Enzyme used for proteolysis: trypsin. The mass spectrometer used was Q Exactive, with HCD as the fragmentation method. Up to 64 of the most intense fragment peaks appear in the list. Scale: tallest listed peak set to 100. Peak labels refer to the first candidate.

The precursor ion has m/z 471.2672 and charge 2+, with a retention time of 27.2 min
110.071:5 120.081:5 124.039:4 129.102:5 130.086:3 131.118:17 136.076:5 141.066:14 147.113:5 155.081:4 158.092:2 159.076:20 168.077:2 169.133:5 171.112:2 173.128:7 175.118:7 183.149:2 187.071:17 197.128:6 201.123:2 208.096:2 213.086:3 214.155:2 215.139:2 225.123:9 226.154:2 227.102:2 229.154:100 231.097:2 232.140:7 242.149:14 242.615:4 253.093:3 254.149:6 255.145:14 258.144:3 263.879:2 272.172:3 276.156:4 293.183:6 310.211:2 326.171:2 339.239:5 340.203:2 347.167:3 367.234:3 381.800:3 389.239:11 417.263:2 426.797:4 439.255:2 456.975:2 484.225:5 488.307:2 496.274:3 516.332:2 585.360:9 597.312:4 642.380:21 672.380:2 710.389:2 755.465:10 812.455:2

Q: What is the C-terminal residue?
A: Lysine (K)

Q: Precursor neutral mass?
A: Neutral mass: 940.520 Da; formula: (m/z − 1.00728) × 2.

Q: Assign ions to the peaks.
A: [(147.113, "y1 +K"), (276.156, "y2 +E"), (389.239, "y3 +L"), (488.307, "y4 +V"), (585.360, "y5 +P"), (293.183, "y5^2+"), (642.380, "y6 +G"), (755.465, "y7 +L"), (187.071, "b2 +GE"), (129.102, "y1-18"), (130.086, "y1-17"), (258.144, "y2-18"), (159.076, "a2"), (254.149, "internal-GPV"), (310.211, "internal-PVL"), (367.234, "internal-LGPV"), (439.255, "internal-PVLE")]

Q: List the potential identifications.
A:
1. GELGPVLEK (very strong)

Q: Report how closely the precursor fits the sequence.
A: The calculated m/z is 471.2687, so the error is -3.3 ppm.

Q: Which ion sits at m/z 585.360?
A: Peak at m/z 585.360, assigned y5: the last 5 residues (PVLEK), charge 1+.

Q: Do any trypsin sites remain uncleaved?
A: It has none.